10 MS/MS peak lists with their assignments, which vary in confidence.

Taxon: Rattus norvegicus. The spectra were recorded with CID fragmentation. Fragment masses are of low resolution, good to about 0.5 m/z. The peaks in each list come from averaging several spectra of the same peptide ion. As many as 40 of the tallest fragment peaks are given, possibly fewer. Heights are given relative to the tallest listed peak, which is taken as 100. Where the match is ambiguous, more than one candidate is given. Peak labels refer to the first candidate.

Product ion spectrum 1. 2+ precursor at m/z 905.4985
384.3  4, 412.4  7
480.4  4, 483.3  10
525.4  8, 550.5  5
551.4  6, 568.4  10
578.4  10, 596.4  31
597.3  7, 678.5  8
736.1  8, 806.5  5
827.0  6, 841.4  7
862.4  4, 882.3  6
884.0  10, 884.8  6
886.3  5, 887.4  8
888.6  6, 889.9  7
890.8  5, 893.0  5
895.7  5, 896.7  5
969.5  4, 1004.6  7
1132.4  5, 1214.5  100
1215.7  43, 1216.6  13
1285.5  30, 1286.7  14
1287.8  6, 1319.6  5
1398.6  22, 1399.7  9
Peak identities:
- 678.5: y6
- 841.4: y7
- 1004.6: y8
- 1214.5: y10
- 1285.5: y11
- 1398.6: y12
- 412.4: b5
- 525.4: b6
- 596.4: b7
- 806.5: b9
- 969.5: b10
- 578.4: b7-H2O
- 384.3: a5
- 568.4: a7
- 896.7: precursor-H2O^2+
- 597.3: b7 isotope
- 1215.7: y10 isotope
- 1286.7: y11 isotope
- 1399.7: y12 isotope
Sequence: ALGGILAPIYYGAFIDR
Assignment confidence: 0.90
Modifications: none | Calculated monoisotopic mass: 1808.9825 Da | Taxon: Rattus norvegicus

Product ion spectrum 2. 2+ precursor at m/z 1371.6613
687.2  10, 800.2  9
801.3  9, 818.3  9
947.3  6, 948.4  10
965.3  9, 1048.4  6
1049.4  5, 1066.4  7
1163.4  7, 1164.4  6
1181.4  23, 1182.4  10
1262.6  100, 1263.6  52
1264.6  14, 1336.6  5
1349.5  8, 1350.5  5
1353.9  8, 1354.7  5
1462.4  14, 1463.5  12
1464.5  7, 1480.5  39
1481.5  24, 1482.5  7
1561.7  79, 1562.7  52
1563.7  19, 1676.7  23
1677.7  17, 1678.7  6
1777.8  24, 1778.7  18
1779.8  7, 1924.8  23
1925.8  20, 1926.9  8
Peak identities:
- 1262.6: y11
- 1561.7: y14
- 1676.7: y15
- 1777.8: y16
- 1924.8: y17
- 818.3: b7
- 965.3: b8
- 1066.4: b9
- 1181.4: b10
- 1349.5: b12
- 1480.5: b13
- 687.2: b6-H2O
- 800.2: b7-H2O
- 947.3: b8-H2O
- 1048.4: b9-H2O
- 1163.4: b10-H2O
- 1462.4: b13-H2O
- 948.4: y8 or b8-NH3
- 1182.4: b10 isotope
- 1263.6: y11 isotope
- 1350.5: b12 isotope
- 1481.5: b13 isotope
- 1562.7: y14 isotope
- 1677.7: y15 isotope
- 1778.7: y16 isotope
- 1925.8: y17 isotope
Sequence: ENQFDALFTDPAMPC[Carbamidomethyl]GVILAEYLK
Assignment confidence: 0.90
Modifications: carbamidomethylation on C15 | Calculated monoisotopic mass: 2741.3081 Da | Taxon: Rattus norvegicus

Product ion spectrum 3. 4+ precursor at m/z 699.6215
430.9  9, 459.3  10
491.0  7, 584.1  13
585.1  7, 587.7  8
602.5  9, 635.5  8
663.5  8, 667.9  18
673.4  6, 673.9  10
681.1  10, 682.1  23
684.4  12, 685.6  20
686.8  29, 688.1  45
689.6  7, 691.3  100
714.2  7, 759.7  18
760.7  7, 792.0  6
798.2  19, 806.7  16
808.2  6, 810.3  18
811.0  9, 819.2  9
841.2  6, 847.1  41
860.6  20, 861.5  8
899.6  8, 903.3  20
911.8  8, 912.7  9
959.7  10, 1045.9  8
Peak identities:
- 459.3: y4
- 688.1: y6
- 759.7: y7
- 860.6: y8
- 430.9: y8^2+
- 685.6: y12^2+
- 806.7: y15^2+
- 899.6: y16^2+
- 847.1: y21^3+
- 819.2: b13^2+
- 959.7: b15-H2O^2+
- 760.7: y7 isotope
- 861.5: y8 isotope
Sequence: EKFNHRWWGGQPLWITATKQGVR
Assignment confidence: 0.99
Modifications: none | Calculated monoisotopic mass: 2794.4568 Da | Taxon: Rattus norvegicus

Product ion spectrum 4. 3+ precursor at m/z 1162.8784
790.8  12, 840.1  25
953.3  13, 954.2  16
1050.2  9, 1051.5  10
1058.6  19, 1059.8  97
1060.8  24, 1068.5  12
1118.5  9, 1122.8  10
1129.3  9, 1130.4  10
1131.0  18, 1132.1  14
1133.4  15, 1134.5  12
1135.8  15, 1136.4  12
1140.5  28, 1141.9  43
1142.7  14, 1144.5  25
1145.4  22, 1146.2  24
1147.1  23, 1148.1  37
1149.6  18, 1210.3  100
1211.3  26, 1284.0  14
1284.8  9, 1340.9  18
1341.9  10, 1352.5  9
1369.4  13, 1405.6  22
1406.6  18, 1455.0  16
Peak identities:
- 840.1: y16^2+
- 1059.8: y20^2+
- 1133.4: y21^2+
- 1210.3: y23^2+
- 1284.0: y24^2+
- 1340.9: y25^2+
- 1405.6: y26^2+
- 1455.0: y27^2+
- 1068.5: b10
- 1369.4: b13
- 1118.5: b21^2+
- 1352.5: b13-NH3
Sequence: GGADMFVENM[Oxidation]PGFPDNIRPSSSGGYWVAAATIR
Assignment confidence: 0.85
Also possible: GGADM[Oxidation]FVENMPGFPDNIRPSSSGGYWVAAATIR - 0.05
The fragments leave the site open.
Modifications: oxidation on M10 | Calculated monoisotopic mass: 3485.6133 Da | Taxon: Rattus norvegicus

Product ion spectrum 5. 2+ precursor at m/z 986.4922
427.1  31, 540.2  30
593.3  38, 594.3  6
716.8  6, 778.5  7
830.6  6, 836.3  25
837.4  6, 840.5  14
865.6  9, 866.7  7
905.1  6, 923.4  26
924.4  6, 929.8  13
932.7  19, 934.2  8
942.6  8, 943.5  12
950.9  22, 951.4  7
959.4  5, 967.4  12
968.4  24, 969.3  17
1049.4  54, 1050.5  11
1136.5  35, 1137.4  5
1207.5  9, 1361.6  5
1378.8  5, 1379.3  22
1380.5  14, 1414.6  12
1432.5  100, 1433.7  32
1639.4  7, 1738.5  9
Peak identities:
- 593.3: y5
- 778.5: y7
- 1049.4: y10
- 1136.5: y11
- 1207.5: y12
- 1432.5: y14
- 716.8: y14^2+
- 830.6: y17^2+
- 929.8: y19^2+
- 427.1: b5
- 540.2: b6
- 836.3: b9
- 923.4: b10
- 1414.6: y14-H2O
- 1361.6: b15-H2O
- 594.3: y5 isotope
- 837.4: b9 isotope
- 924.4: b10 isotope
- 1050.5: y10 isotope
- 1137.4: y11 isotope
- 1433.7: y14 isotope
Sequence: [Acetyl]-AQAGGLPQASPSSGQPYVSK
Assignment confidence: 0.99
Modifications: acetylation on the N-terminus | Calculated monoisotopic mass: 1970.9698 Da

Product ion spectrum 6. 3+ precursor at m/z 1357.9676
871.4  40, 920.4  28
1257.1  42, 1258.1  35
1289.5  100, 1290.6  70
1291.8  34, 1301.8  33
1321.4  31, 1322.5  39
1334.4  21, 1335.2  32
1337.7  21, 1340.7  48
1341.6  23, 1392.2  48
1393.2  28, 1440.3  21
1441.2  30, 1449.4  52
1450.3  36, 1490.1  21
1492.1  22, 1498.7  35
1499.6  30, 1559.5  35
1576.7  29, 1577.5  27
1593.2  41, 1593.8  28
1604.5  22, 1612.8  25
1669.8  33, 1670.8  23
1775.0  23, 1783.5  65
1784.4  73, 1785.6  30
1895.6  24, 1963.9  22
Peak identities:
- 920.4: y8
- 1449.4: y27^2+
- 1498.7: y28^2+
- 1669.8: y31^2+
- 1492.1: b28^2+
- 1576.7: b30^2+
- 1783.5: b34^2+
- 1440.3: y27-H2O^2+
- 1490.1: y28-H2O^2+ or y28-NH3^2+
Sequence: GILGYTEDQVVSFDFNSSSHSSSFDFGAGIALNDNFVK
Assignment confidence: 0.60

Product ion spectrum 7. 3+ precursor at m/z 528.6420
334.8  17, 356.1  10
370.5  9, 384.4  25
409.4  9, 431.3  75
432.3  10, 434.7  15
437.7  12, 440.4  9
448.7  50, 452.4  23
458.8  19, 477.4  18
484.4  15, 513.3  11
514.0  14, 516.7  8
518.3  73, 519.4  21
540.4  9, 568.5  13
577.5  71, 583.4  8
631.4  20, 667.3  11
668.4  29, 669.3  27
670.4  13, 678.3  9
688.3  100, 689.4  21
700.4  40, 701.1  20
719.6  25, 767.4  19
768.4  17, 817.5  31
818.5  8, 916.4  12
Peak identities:
- 431.3: y4
- 518.3: y5
- 631.4: y6
- 688.3: y7
- 817.5: y8
- 409.4: y8^2+
- 916.4: y9
- 458.8: y9^2+
- 700.4: y13^2+
- 540.4: b5
- 668.4: b6
- 334.8: b6^2+
- 767.4: b7
- 384.4: b7^2+
- 448.7: b8^2+
- 477.4: b9^2+
- 577.5: b11^2+
- 719.6: b14^2+
- 568.5: b11-H2O^2+
- 432.3: y4 isotope
- 519.4: y5 isotope
- 689.4: y7 isotope
- 818.5: y8 isotope
Sequence: ALKQVQVEGLSGNIK
Assignment confidence: 0.99
Modifications: none | Calculated monoisotopic mass: 1582.9043 Da | Taxon: Rattus norvegicus

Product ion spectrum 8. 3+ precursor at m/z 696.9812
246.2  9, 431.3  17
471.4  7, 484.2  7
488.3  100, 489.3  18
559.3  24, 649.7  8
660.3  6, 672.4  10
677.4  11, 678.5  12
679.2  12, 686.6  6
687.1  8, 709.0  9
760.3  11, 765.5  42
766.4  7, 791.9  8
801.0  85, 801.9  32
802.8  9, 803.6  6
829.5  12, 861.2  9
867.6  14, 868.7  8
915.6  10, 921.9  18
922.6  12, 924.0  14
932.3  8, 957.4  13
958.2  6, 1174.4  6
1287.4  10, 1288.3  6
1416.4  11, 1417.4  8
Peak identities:
- 246.2: y2
- 431.3: y4
- 488.3: y5
- 932.3: y9
- 765.5: y14^2+
- 559.3: b5
- 672.4: b12^2+
- 801.0: b14^2+
- 922.6: b17^2+
- 471.4: y5-NH3
- 489.3: y5 isotope
Sequence: GDTREAQDRQEGEEGQGAR
Assignment confidence: 0.90
Modifications: none | Calculated monoisotopic mass: 2087.9216 Da | Taxon: Rattus norvegicus

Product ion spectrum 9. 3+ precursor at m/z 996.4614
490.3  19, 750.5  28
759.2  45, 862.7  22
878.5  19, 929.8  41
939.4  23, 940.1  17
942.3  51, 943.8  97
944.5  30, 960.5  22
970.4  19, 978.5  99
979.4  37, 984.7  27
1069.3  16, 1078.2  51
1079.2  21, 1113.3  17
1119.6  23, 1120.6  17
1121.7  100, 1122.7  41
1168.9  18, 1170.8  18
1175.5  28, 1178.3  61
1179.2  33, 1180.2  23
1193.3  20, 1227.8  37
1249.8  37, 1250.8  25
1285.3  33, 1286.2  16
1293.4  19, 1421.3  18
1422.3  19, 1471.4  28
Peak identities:
- 490.3: y5
- 750.5: y7
- 878.5: y8
- 1175.5: y10
- 759.2: y13^2+
- 929.8: y16^2+
- 1078.2: y18^2+
- 1121.7: y19^2+
- 1178.3: y20^2+
- 1227.8: y21^2+
- 1293.4: y22^2+
- 862.7: y22^3+
- 939.4: y24^3+
- 970.4: b9
- 1471.4: b13
- 1119.6: b19^2+
- 1193.3: b20^2+
- 1249.8: b21^2+
- 1285.3: b22^2+
- 1421.3: b25^2+
Sequence: ATTEMVLSHC[Carbamidomethyl]PEDVELC[Carbamidomethyl]HQFIASGQK
Assignment confidence: 0.99
Modifications: carbamidomethylation on C10 and carbamidomethylation on C17 | Calculated monoisotopic mass: 2986.3623 Da

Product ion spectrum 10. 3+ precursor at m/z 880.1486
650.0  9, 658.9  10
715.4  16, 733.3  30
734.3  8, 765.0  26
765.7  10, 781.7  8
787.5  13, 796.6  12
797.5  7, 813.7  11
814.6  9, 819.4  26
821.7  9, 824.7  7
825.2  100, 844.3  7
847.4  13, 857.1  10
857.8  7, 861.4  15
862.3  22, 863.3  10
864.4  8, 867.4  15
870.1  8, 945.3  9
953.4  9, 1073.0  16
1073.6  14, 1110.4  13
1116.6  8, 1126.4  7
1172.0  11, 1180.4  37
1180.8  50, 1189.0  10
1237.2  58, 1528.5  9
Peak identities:
- 861.4: y7
- 658.9: y11^2+
- 715.4: y12^2+
- 765.0: y13^2+
- 1110.4: b10
- 844.3: y7-NH3
- 650.0: y11-H2O^2+
Sequence: DQVASVFYTVVIPMLNPLIYSLR
Assignment confidence: 0.60